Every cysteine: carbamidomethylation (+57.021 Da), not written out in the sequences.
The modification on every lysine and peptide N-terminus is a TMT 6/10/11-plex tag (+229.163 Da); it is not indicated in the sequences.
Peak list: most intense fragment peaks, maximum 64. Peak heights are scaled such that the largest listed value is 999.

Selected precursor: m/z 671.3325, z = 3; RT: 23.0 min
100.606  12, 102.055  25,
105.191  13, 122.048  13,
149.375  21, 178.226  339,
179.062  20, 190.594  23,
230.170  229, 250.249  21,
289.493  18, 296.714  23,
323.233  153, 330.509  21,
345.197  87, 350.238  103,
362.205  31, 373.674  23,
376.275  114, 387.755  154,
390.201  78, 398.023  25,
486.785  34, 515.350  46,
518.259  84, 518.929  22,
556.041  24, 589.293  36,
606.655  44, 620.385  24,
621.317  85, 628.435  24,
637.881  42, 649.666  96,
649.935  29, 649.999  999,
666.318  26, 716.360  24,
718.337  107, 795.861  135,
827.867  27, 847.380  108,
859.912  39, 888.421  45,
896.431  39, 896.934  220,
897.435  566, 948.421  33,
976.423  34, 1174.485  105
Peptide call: CQAEEEM(ox)DEIRK
Confidence: 99%
Could also be: none close
PTMs: oxidation on M7
Formula: C76[13C]8H140N20[15N]2O30S2
Theoretical neutral mass: 2010.9756 Da
Precursor mass error: +0.0 ppm
Explained intensity: 51%
Cleavages seen: 9 of 11
Protein match: peptidylprolyl isomerase (Fkbp15, A0A8I6A7U0)
Organism: Rattus norvegicus
Identified fragments:
- 649.999: precursor-CH4SO+++
- 230.170: cleaved tag
- 387.755: y4++
- 323.233: y3++
- 376.275: y1+
- 847.380: b5+
- 718.337: b4+
- 1174.485: b8-CH4SO+
- 518.259: b2+
- 390.201: b1+
- 515.350: y2-NH3+
- 589.293: b3+
- 976.423: b6+
- 948.421: a6+
- 362.205: a1+
- 102.055: Imm-E
- 628.435: y3-NH3+

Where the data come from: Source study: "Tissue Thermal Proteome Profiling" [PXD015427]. The sample derives from Rattus norvegicus. Enzyme used for proteolysis: trypsin. The fragmentation method was HCD, and the measurements were made on Q Exactive.